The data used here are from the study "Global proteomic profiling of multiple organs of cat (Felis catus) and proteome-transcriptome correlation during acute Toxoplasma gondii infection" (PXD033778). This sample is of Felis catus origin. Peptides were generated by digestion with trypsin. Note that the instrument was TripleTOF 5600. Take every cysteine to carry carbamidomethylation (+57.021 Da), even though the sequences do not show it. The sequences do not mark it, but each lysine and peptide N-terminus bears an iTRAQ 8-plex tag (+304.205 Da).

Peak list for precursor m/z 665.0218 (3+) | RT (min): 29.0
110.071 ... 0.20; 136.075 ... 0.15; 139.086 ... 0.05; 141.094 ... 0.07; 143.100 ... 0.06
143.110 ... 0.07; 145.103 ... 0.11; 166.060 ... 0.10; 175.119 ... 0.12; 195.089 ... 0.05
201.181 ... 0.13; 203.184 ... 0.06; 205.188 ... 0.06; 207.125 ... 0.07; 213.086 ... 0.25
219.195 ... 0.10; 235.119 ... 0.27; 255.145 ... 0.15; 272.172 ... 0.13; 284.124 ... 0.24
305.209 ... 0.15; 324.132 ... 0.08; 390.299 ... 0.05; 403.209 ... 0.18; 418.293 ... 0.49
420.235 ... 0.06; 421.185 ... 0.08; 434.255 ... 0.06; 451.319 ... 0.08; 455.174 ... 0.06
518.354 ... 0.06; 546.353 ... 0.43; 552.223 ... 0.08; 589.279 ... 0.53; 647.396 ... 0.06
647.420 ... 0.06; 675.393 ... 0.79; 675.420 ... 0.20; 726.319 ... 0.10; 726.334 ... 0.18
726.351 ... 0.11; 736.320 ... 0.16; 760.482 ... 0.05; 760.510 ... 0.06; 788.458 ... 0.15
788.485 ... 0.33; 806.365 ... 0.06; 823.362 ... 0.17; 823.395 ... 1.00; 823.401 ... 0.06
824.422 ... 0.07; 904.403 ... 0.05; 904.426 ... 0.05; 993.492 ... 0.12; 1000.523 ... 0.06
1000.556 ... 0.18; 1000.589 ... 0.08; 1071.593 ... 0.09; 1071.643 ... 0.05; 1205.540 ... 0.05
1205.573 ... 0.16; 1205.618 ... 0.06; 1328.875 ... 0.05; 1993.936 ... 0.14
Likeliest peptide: LQELPDAVPHGEMPR
Confidence: 99%
Runners-up: n/a
Mods: only the fixed ones | Chemical formula: C80[13C]7H141N24[15N]O26S | Calculated mass: 1992.0406 Da | Precursor error: +1.5 ppm | Bond coverage: 12 of 14 | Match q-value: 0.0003 | Source protein: DNA replication licensing factor MCM5 (MCM5, A0ABI7Z3R0) | Protein's organism: Felis catus | Precursor neutral mass: 1992.044 Da
Peaks accounted for: 110.07 [imm(H)] | 175.12 [y1] | 195.09 [internal HG] | 207.13 [internal PH-CO] | 213.09 [internal PD] | 235.12 [internal PH] | 255.15 [y2-NH3] | 272.17 [y2] | 284.12 [internal PDA] | 324.13 [internal HGE] | 390.30 [a1] | 403.21 [y3] | 418.29 [b1] | 421.19 [internal PHGE] | 518.35 [a2] | 546.35 [b2] | 552.22 [internal PHGEM] | 589.28 [y5] | 647.40 [a3] | 675.39 [b3] | 726.33 [y6] | 760.48 [a4] | 788.49 [b4] | 806.37 [y7-NH3] | 823.40 [y7] | 993.49 [y9] | 1000.56 [b6] | 1071.59 [b7] | 1205.57 [y11]